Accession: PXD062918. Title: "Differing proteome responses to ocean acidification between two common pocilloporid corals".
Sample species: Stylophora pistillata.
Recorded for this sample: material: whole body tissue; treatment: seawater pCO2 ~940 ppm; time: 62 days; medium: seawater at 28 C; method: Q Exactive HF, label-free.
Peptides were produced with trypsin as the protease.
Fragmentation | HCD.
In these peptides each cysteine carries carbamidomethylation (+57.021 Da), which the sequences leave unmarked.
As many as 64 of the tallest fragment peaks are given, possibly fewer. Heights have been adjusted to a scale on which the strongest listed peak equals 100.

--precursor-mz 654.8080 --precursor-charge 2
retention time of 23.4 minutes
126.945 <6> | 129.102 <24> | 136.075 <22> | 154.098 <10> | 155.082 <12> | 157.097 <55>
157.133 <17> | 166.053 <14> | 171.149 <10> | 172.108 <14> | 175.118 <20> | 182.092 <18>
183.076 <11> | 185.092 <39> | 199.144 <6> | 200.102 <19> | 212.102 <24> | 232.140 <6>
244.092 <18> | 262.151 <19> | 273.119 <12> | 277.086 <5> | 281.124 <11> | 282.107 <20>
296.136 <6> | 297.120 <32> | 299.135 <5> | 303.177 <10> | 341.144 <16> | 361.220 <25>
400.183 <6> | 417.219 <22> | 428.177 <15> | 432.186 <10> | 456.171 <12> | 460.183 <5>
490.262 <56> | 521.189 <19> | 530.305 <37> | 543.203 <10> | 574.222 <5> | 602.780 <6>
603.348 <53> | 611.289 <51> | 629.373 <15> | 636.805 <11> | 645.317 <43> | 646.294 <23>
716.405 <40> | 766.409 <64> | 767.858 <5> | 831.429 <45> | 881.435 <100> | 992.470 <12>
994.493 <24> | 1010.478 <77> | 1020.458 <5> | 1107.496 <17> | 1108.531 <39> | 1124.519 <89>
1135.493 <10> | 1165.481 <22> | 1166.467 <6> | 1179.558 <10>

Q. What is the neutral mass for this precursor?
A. 1307.601 Da [(m/z − 1.00728) × 2].

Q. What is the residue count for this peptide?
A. It contains 11 residues.

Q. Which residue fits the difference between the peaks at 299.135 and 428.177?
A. They sit 129.042 apart, and that matches glutamate (E) (residue mass 129.043).

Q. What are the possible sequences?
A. SPNEDYIEVSR 99%

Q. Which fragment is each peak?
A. 175.118 -> y1 | 262.151 -> y2 | 361.220 -> y3 | 490.262 -> y4 | 603.348 -> y5 | 766.409 -> y6 | 881.435 -> y7 | 1010.478 -> y8 | 1124.519 -> y9 | 611.289 -> y10++ | 185.092 -> b2 | 299.135 -> b3 | 428.177 -> b4 | 543.203 -> b5 | 992.470 -> y8-H2O | 1107.496 -> y9-NH3 | 602.780 -> y10-NH3++ | 281.124 -> b3-H2O | 282.107 -> b3-NH3 | 157.097 -> a2 | 400.183 -> a4 | 646.294 -> p-NH3++ | 212.102 -> internal PN | 244.092 -> internal NE | 341.144 -> internal PNE | 456.171 -> internal PNED | 136.075 -> Imm-Y

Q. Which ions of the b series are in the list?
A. b2, b3, b4 and b5.

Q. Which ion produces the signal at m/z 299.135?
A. The identity of the m/z 299.135 peak is b3: the first 3 residues (SPN), charge 1+.

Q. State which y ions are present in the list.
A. y1, y2, y3, y4, y5, y6, y7, y8, y9 and y10.